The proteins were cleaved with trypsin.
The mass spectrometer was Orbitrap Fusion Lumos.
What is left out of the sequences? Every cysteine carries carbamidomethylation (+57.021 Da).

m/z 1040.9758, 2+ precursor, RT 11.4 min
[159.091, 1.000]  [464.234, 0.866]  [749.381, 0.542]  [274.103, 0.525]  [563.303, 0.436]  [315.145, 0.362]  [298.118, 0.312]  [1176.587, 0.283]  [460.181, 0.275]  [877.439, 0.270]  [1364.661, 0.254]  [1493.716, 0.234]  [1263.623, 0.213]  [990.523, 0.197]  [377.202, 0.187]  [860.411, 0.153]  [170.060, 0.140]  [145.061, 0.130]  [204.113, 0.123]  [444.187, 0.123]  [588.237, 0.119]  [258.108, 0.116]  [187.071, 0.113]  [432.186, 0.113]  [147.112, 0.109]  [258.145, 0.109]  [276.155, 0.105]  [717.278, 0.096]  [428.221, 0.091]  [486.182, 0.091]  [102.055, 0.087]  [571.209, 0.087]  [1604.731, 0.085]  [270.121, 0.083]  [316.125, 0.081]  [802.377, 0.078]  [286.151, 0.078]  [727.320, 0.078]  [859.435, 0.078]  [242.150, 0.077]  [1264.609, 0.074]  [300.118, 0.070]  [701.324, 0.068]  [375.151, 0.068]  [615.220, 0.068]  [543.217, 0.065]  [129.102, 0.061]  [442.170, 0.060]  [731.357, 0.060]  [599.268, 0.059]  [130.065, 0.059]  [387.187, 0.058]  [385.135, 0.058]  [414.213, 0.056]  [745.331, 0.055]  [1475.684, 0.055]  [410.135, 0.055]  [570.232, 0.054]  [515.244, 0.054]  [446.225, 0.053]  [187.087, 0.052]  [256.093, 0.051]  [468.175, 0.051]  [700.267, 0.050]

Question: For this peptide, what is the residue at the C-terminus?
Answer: K, lysine.

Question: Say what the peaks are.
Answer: y1 = 147.112, y2 = 276.155, y3 = 377.202, y4 = 464.234, y5 = 563.303, y6 = 749.381, y7 = 877.439, y8 = 990.523, y10 = 1176.587, y11 = 1263.623, y12 = 1364.661, y13 = 1493.716, b2 = 145.061, b3 = 274.103, b4 = 460.181, b5 = 588.237, b6 = 717.278, y1-H2O = 129.102, y2-H2O = 258.145, y4-H2O = 446.225, y7-H2O = 859.435, y7-NH3 = 860.411, y14-NH3 = 1604.731, y14-H2O²⁺ = 802.377, b3-H2O = 256.093, b4-H2O = 442.170, b5-H2O = 570.232, b5-NH3 = 571.209, a4 = 432.186, internal-GE = 187.071, internal-IQ = 242.150, internal-QE = 258.108, internal-WQ = 315.145, internal-ETSG = 375.151, internal-SGEI = 387.187, internal-QWV = 414.213, internal-EWQ = 444.187, immonium E = 102.055, immonium W = 159.091

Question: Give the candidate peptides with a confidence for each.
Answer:
1) SGEWQETSGEIQWVSTEK: confident, 99%

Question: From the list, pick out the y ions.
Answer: y1, y2, y3, y4, y5, y6, y7, y8, y10, y11, y12 and y13.

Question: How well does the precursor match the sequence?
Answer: We calculate m/z 1040.9765, so the error is -0.7 ppm.

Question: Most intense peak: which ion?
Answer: m/z 159.091 is identified as immonium W, representing the immonium ion of tryptophan.